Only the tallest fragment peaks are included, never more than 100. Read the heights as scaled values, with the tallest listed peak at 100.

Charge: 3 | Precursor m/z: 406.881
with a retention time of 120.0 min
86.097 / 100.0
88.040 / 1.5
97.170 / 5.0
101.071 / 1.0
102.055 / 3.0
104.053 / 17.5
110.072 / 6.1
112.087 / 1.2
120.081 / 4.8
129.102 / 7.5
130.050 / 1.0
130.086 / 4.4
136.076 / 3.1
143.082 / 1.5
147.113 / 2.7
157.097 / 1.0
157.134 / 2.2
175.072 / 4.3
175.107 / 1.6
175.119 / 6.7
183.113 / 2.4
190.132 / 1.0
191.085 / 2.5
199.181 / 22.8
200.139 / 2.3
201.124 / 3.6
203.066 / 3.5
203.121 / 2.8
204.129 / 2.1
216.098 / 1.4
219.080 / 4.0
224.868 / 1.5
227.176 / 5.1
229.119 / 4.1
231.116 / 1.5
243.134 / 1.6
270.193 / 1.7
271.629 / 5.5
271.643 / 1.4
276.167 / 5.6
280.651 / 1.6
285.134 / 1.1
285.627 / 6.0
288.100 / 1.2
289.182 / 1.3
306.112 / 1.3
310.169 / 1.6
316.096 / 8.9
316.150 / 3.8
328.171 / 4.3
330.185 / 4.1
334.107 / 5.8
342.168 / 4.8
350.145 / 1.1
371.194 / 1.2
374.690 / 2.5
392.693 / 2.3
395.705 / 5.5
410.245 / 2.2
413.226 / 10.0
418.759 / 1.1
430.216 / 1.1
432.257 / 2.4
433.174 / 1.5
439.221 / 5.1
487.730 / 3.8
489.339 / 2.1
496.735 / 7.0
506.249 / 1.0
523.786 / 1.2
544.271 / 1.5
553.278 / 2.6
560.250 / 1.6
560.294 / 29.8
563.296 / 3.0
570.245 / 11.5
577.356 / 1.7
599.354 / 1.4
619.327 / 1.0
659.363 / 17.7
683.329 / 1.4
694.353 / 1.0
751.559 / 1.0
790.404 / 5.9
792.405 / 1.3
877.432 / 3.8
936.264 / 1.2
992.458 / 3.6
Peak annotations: 86.10 [Imm-L/I], 88.04 [Imm-D], 104.05 [Imm-M], 110.07 [Imm-H], 112.09 [Imm-R-17], 120.08 [Imm-F], 175.07 [int. DS-28], 175.12 [y1], 191.09 [int. SM-28], 199.18 [a2], 201.12 [int. LD-28], 203.07 [int. DS], 203.12 [int. MV-28], 219.08 [int. SM], 227.18 [b2], 229.12 [int. LD], 231.12 [int. MV], 271.64 [y4-18^2], 276.17 [y2], 280.65 [y4^2], 285.13 [int. FH], 316.10 [int. DSM-18], 316.15 [int. LDS], 330.19 [y5^2], 334.11 [int. DSM], 395.71 [y6^2], 413.23 [y3], 430.22 [y7-18^2], 433.17 [int. DSMV], 439.22 [y7^2], 487.73 [y8-18^2], 496.74 [y8^2], 544.27 [y9-18^2], 553.28 [y9^2], 560.29 [y4], 659.36 [y5], 790.40 [y6], 877.43 [y7], 992.46 [y8]
Suggested sequence: LLDSMVFHTR
Assignment confidence: confident, 99%
Chemical formula: C54H87N15O15S
Theoretical neutral mass: 1217.6227 Da
Share of listed intensity explained: 73%
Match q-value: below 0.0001
Taxon: Drosophila melanogaster

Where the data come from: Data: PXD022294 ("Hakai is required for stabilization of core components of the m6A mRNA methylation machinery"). Sample from Drosophila melanogaster. Experimental condition: strain: S2R+; material: cells; genotype: control knockdown (lacZ dsRNA). Proteolytic enzyme: trypsin. Instrument: Q Exactive Plus; fragmentation: HCD.